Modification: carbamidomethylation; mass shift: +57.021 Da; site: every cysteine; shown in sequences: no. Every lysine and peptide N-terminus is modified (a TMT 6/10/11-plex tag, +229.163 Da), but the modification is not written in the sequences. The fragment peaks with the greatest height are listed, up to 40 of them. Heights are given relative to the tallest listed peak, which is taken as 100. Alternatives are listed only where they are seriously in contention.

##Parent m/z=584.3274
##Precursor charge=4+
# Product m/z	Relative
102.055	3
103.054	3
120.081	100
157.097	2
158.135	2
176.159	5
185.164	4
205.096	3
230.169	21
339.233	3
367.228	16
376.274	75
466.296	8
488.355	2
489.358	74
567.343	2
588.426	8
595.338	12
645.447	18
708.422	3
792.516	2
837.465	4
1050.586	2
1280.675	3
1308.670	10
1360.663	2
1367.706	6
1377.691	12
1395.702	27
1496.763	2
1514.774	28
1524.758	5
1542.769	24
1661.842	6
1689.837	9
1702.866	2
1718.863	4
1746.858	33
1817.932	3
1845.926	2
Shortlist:
  HVEIEGREESFFGVIK: confident
Mods: only the fixed ones | Molecular formula: C101[13C]8H170N24[15N]2O30 | Calculated monoisotopic mass: 2333.2785 Da | Precursor error: +0.8 ppm | Share of listed intensity explained: 96% | Organism: Nematostella vectensis | Measured neutral mass: 2333.280 Da
Annotated peaks: 376.274 (y1); 489.358 (y2); 588.426 (y3); 645.447 (y4); 792.516 (y5); 367.228 (b1); 466.296 (b2); 595.338 (b3); 708.422 (b4); 837.465 (b5); 1050.586 (b7); 1308.670 (b9); 1395.702 (b10); 1542.769 (b11); 1689.837 (b12); 1746.858 (b13); 1845.926 (b14); 1377.691 (b10-H2O); 1524.758 (b11-H2O); 339.233 (a1); 567.343 (a3); 1280.675 (a9); 1367.706 (a10); 1514.774 (a11); 1661.842 (a12); 1718.863 (a13); 1817.932 (a14); 157.097 (int(GV)); 205.096 (int(FG)); 102.055 (imm E); 120.081 (imm F); 230.169 (intact tag)

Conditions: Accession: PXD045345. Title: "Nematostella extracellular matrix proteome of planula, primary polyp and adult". Sample from Nematostella vectensis. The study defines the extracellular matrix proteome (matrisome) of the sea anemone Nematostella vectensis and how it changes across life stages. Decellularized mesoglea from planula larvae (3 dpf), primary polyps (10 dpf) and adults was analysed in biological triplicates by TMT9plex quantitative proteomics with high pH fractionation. Recorded for this sample: material: decellularized mesoglea (extracellular matrix). Cleavage enzyme: trypsin. The experiment used Q Exactive as its mass spectrometer.